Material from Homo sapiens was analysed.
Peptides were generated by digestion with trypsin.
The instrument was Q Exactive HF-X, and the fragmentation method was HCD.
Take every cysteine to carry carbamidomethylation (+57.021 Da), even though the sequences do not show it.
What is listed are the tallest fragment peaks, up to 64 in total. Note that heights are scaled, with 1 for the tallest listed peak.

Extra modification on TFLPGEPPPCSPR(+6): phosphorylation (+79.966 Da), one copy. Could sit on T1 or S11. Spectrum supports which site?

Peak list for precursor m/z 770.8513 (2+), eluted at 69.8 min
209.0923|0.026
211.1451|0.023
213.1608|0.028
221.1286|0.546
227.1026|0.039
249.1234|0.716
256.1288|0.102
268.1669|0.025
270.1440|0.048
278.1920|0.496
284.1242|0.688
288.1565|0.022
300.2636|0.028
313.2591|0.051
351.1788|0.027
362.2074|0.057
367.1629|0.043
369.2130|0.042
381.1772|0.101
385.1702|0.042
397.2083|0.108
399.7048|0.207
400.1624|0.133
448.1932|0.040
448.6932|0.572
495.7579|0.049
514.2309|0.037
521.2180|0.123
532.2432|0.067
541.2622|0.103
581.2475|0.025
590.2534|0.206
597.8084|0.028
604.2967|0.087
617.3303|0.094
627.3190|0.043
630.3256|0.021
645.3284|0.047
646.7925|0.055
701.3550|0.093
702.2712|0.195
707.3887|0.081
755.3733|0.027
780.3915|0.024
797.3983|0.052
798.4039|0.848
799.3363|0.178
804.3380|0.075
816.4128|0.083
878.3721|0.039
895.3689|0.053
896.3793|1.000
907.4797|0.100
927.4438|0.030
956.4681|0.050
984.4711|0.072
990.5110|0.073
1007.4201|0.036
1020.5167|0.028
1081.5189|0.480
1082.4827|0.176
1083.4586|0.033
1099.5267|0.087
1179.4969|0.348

The site is S11, that is, TFLPGEPPPCS(ph)PR(+6). ion(s): b2 at 249.1234, y7 2+ at 448.6932 and y7 at 896.3793 | fits: S11 | does not fit: T1.

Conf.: 99%
Peak annotations:
209.0923,int(EP-H2O)
211.1451,int(LP)
221.1286,a2
227.1026,int(EP)
249.1234,b2
268.1669,int(LPG)
278.1920,y2
284.1242,int(PGE)
351.1788,y6-H3PO4 2+
362.2074,b3
381.1772,int(PGEP)
397.2083,int(LPGE)
399.7048,y7-H3PO4 2+
400.1624,y6 2+
448.6932,y7 2+
541.2622,y10-H3PO4 2+
581.2475,y10-H2O 2+
590.2534,y10 2+
597.8084,y11-H3PO4 2+
604.2967,y5-H3PO4
617.3303,a6
627.3190,b6-H2O
645.3284,b6
646.7925,y11 2+
701.3550,y6-H3PO4
702.2712,y5
798.4039,y7-H3PO4
878.3721,y7-H2O
896.3793,y7
927.4438,y8-H3PO4
984.4711,y9-H3PO4
1007.4201,y8-H2O
1081.5189,y10-H3PO4
1179.4969,y10